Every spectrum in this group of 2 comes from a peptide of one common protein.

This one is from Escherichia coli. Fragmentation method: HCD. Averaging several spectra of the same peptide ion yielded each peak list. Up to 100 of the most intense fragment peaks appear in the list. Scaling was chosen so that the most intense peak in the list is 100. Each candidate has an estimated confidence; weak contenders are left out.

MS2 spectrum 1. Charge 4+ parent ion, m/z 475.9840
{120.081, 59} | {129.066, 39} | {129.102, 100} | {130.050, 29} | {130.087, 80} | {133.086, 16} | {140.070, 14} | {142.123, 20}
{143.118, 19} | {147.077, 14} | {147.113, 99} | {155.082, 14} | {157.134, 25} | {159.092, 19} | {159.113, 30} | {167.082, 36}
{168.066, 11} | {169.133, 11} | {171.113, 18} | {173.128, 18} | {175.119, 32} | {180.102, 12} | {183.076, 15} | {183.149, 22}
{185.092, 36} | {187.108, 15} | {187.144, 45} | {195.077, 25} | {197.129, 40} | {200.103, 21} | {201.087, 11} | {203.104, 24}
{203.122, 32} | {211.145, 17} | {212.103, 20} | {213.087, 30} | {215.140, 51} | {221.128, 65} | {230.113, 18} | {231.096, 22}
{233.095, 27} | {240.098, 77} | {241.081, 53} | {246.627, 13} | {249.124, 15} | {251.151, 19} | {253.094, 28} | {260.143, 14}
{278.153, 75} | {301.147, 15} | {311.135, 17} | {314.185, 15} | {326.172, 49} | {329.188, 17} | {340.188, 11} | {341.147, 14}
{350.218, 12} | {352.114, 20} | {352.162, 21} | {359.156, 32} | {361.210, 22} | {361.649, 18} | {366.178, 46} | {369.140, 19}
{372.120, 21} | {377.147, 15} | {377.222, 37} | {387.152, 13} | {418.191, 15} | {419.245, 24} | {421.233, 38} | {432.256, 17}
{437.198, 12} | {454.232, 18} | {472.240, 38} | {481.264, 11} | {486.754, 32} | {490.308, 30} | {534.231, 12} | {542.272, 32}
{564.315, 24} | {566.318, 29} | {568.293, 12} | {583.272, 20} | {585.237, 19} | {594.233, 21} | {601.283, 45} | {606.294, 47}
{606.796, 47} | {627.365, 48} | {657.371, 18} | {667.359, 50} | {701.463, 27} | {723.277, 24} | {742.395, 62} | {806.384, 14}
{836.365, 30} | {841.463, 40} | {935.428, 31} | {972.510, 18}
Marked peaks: 147.113 y1 +K; 278.153 y2 +M; 377.222 y3 +V; 490.308 y4 +L; 627.365 y5 +H; 314.185 y5^2; 742.395 y6 +D; 841.463 y7 +V; 421.233 y7^2; 972.510 y8 +M; 486.754 y8^2; 215.140 b2 +IT; 472.240 b4 +EQ; 601.283 b5 +E; 129.102 y1-H2O; 130.087 y1-NH3; 260.143 y2-H2O; 542.272 y9-H2O^2; 606.294 y10-H2O^2; 606.796 y10-NH3^2; 197.129 b2-H2O; 326.172 b3-H2O; 454.232 b4-H2O; 583.272 b5-H2O; 187.144 a2; 341.147 internal TEQ-H2O; 350.218 internal HLV; 352.162 internal VDH; 359.156 internal TEQ; 366.178 internal DHL; 369.140 internal EQE-H2O; 387.152 internal EQE; 481.264 internal HLVM
Top hit: ITEQEAQEMVDHLVMK (99%)

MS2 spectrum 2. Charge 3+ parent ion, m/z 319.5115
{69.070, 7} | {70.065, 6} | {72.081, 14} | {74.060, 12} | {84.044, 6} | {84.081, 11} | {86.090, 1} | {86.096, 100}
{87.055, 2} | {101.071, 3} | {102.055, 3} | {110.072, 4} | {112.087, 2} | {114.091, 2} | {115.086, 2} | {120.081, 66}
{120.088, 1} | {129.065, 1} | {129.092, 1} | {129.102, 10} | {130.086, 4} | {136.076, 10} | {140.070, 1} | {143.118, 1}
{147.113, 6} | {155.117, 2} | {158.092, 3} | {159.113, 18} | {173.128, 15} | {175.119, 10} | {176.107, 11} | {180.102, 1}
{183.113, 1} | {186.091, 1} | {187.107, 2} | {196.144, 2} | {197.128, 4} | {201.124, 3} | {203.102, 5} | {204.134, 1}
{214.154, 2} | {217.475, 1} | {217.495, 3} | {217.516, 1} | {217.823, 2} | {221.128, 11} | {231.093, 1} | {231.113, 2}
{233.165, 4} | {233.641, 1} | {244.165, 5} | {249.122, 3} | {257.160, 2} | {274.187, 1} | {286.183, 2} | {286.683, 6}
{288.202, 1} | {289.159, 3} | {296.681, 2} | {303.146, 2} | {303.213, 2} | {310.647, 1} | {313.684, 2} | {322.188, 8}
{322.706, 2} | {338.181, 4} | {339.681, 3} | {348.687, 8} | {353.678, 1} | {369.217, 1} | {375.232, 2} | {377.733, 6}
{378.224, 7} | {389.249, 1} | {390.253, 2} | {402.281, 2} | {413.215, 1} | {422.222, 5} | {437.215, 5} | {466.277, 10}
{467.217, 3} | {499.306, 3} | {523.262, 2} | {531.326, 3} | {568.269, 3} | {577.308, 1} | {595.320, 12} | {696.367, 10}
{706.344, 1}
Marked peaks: 147.113 y1 +K; 74.060 y1^2; 303.213 y2 +R; 466.277 y3 +Y; 233.641 y3^2; 595.320 y4 +E; 696.367 y5 +T; 348.687 y5^2; 422.222 y6^2 +F; 129.102 y1-H2O; 130.086 y1-NH3; 286.183 y2-NH3; 577.308 y4-H2O; 289.159 y4-H2O^2; 339.681 y5-H2O^2; 413.215 y6-H2O^2; 233.165 a2; 203.102 internal TE-CO; 221.128 internal FT-CO; 231.093 internal TE; 231.113 internal FT-H2O; 249.122 internal FT; 84.044 E-H2O immonium; 84.081 K-NH3 immonium; 86.096 L/I immonium; 102.055 E immonium; 112.087 R-NH3 immonium; 120.081 F immonium; 136.076 Y immonium
Top hit: IFTEYRK (99%)

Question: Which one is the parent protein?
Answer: Formate acetyltransferase 1 (pflB, P09373).

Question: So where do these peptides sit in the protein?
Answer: IFTEYRK (137-143), ITEQEAQEMVDHLVMK (297-312).

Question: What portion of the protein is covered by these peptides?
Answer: The sequence coverage is 23 of 760 residues, equal to 3%.